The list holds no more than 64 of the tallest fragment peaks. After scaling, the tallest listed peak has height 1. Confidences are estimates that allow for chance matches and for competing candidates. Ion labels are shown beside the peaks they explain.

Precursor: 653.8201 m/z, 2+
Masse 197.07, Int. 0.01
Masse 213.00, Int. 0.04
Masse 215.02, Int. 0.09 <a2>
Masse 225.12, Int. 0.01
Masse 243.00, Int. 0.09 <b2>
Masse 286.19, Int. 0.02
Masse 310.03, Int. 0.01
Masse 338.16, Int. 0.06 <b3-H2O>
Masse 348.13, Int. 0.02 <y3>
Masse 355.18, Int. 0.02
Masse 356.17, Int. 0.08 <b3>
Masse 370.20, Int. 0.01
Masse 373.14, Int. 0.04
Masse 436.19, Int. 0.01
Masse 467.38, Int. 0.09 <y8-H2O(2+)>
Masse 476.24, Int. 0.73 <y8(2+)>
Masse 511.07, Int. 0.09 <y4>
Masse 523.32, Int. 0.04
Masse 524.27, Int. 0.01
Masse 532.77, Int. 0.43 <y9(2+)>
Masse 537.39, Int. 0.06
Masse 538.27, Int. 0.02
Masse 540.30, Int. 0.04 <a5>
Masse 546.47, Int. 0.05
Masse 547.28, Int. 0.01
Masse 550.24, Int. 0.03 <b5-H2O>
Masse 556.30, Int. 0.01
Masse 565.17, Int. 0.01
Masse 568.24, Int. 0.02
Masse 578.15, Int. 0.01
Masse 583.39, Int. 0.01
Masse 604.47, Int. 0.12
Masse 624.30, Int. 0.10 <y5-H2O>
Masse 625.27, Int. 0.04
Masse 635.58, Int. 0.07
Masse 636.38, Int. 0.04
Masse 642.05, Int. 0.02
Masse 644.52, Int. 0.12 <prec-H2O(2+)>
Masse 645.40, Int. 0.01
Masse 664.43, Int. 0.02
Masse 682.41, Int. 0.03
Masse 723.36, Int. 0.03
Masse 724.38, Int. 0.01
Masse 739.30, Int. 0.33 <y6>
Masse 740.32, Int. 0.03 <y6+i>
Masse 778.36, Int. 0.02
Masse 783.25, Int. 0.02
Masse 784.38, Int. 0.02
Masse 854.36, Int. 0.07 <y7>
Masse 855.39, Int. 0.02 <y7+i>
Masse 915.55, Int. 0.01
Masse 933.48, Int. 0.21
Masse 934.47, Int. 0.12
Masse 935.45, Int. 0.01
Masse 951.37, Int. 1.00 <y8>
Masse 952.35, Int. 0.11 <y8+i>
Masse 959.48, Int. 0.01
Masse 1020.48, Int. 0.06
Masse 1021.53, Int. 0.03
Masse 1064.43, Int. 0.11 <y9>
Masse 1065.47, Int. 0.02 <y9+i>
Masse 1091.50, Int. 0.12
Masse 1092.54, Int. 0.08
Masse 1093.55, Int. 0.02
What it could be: {"EILPDPMYNSK": "99%"}
Elemental formula: C58H91N13O19S; Share of listed intensity explained: 70%; Bond coverage: 6 of 10; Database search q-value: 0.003

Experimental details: Enzyme used for proteolysis: trypsin. Measured on LTQ Orbitrap Velos (CID). MS2 resolution: low (0.5 m/z tolerance).